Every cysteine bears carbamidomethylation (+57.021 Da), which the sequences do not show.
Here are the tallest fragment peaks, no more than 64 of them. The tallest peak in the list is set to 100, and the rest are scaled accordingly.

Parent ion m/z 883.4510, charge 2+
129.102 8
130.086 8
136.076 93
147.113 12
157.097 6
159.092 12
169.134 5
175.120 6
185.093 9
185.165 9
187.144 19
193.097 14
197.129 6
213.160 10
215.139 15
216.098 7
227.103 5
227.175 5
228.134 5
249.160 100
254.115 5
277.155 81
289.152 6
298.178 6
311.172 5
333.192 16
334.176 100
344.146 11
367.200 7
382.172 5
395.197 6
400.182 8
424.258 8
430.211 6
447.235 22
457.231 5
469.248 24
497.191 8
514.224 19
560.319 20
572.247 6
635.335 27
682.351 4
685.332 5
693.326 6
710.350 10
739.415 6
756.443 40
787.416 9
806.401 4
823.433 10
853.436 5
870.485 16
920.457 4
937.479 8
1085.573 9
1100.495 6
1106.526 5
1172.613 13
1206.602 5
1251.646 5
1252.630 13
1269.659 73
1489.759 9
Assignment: YLGYPSSQNPVLNWK
Estimated confidence: very strong, 99%
Lower-ranked matches: none in contention
Calculated monoisotopic mass: 1764.8835 Da; Share of listed intensity explained: 76%; Protein's organism: Caenorhabditis elegans; Neutral mass: 1764.887 Da; Order not fixed by the main ion series: Y1-L2, S7-Q8, P10-V11
Peak annotations: 129.102 (y1-H2O), 130.086 (y1-NH3), 136.076 (imm. Y), 147.113 (y1), 157.097 (int PS-CO), 159.092 (imm. W), 169.134 (int PV-CO), 185.093 (int PS), 185.165 (int VL-CO), 197.129 (int PV), 213.160 (int VL), 216.098 (int SQ), 228.134 (int LN), 249.160 (a2), 277.155 (b2), 311.172 (int NPV), 333.192 (y2), 334.176 (b3), 400.182 (int PSSQ), 424.258 (int NPVL), 430.211 (y3-NH3), 447.235 (y3), 514.224 (int PSSQN), 560.319 (y4), 635.335 (y11 2+), 739.415 (y6-NH3), 756.443 (y6), 870.485 (y7), 1085.573 (y9), 1172.613 (y10), 1251.646 (y11-H2O), 1252.630 (y11-NH3), 1269.659 (y11)

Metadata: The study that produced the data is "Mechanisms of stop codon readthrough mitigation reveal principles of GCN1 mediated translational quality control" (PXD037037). Species in the dataset: Caenorhabditis elegans and Homo sapiens. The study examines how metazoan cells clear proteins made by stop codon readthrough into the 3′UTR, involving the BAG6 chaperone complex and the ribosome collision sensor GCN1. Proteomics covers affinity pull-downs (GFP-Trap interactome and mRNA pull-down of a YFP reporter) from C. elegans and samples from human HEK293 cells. Enzymatic digestion was performed using trypsin. The instrument in this experiment was Q Exactive HF; ions were fragmented by HCD.